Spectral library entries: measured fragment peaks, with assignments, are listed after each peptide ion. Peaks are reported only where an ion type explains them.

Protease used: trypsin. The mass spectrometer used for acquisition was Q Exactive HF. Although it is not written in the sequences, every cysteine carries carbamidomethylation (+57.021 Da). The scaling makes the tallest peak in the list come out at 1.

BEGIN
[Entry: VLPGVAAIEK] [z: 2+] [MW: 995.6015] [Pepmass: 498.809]
Ion m/z            relative abundance Ion
70.07              1.00               Imm-P
72.08              0.51               Imm-V
84.08              0.21               Imm-K-NH3
86.10              0.93               Imm-L/I
102.06             0.06               Imm-E
127.09             0.06               internal-PG-CO
129.10             0.29               y1-H2O
130.09             0.21               y1-NH3
143.12             0.07               internal-VA-CO
147.11             0.36               y1
155.08             0.27               internal-PG
171.11             0.04               internal-VA
185.16             0.49               a2
213.16             0.11               b2
254.15             0.15               internal-PGV
258.14             0.09               y2-H2O
276.16             0.09               y2
299.17             0.06               internal-GVAA
325.19             0.11               internal-PGVA
389.24             0.07               y3
392.73             0.45               y8 2+
396.22             0.24               internal-PGVAA
460.28             0.06               y4
509.31             0.06               internal-PGVAAI
531.31             0.14               y5
630.38             0.07               y6
687.40             0.26               y7
784.46             0.17               y8
END
Chance of being right: 99%